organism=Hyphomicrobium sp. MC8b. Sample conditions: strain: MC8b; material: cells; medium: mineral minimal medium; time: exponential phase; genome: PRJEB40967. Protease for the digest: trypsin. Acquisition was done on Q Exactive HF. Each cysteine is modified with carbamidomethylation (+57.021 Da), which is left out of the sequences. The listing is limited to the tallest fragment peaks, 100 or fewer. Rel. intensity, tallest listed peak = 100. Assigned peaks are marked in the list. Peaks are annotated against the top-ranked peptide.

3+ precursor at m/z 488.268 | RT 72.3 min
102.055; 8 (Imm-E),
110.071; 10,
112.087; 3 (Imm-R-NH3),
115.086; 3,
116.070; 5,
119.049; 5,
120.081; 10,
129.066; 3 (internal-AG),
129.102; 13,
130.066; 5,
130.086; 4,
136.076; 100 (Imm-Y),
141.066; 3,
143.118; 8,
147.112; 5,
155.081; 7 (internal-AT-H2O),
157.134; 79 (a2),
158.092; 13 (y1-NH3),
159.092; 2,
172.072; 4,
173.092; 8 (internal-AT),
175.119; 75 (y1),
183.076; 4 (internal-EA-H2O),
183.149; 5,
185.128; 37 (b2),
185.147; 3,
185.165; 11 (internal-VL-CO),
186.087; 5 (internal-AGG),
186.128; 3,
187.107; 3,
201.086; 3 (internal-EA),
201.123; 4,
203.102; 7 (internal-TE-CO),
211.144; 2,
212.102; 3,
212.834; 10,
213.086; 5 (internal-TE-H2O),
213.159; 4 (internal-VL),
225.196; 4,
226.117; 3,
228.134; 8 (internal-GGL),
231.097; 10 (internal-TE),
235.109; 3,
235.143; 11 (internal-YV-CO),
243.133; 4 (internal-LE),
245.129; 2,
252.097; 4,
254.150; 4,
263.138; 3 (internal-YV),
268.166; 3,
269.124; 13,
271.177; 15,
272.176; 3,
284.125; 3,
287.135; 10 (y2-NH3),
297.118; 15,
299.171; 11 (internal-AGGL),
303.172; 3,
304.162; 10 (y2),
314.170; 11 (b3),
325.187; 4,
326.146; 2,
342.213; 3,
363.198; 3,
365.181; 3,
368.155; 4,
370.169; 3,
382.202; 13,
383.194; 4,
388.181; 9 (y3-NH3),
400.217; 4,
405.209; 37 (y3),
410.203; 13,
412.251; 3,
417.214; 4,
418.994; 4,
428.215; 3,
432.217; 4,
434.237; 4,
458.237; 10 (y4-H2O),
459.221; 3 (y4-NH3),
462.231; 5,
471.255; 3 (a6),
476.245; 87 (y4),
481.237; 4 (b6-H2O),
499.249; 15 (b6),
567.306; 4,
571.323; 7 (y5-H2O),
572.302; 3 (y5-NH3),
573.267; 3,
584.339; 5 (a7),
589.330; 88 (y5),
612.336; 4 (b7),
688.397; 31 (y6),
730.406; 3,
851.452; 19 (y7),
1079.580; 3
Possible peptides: {"ALEAGGLYVLATER": 0.99}
Molecular formula: C65H107N17O21 | Cleavages seen: 10 of 13 | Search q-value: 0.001 | Order taken from the database: A1-L2, A4-G6